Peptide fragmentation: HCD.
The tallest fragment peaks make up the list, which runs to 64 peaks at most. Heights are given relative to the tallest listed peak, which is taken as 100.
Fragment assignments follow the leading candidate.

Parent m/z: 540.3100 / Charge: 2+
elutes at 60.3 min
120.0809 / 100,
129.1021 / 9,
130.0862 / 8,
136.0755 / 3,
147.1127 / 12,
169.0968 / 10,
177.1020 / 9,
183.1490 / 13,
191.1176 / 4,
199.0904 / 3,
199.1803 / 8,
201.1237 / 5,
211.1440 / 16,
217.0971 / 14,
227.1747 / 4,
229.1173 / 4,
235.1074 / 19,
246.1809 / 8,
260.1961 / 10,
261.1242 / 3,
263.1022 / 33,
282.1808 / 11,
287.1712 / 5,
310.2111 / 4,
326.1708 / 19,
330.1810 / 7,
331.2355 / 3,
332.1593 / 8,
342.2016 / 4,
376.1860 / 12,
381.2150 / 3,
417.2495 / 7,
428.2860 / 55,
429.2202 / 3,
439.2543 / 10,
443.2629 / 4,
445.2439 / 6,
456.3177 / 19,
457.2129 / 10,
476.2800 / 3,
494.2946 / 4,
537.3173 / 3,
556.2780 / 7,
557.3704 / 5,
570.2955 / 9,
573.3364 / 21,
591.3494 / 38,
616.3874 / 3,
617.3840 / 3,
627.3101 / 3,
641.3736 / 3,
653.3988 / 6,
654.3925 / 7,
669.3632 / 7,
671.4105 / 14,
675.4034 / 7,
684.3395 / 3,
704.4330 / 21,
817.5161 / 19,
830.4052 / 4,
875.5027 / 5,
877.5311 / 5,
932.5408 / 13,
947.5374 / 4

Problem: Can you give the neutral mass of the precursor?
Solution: 1078.605 Da, the result of (m/z minus 1.00728) times 2.

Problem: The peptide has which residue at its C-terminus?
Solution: K (lysine).

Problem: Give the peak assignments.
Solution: F immonium (120.0809), y1-H2O (129.1021), y1-NH3 (130.0862), Y immonium (136.0755), y1 (147.1127), internal-PA (169.0968), internal-LL-CO (199.1803), internal-DL-CO (201.1237), internal-LL (227.1747), internal-DL (229.1173), a2 (235.1074), y2 (260.1961), internal-YP (261.1242), b2 (263.1022), internal-PAI (282.1808), y3 (331.2355), internal-YPA (332.1593), internal-DLL (342.2016), b3 (376.1860), y4 (428.2860), internal-LYPA (445.2439), y5 (591.3494), y6 (704.4330), y7 (817.5161), y8 (932.5408)

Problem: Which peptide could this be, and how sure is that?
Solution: FDLLYPAIK
Confidence in the match: 0.99
Also possible: n/a
Further peaks fit a co-eluting peptide: IPLDMVAGFNTPLVK/3 at m/z 538.97, with b2 (211.1440), y2 (246.1809), b4 (439.2543), y4 (456.3177), b5 (570.2955), b6 (669.3632), y6 (671.4105), y8 (875.5027)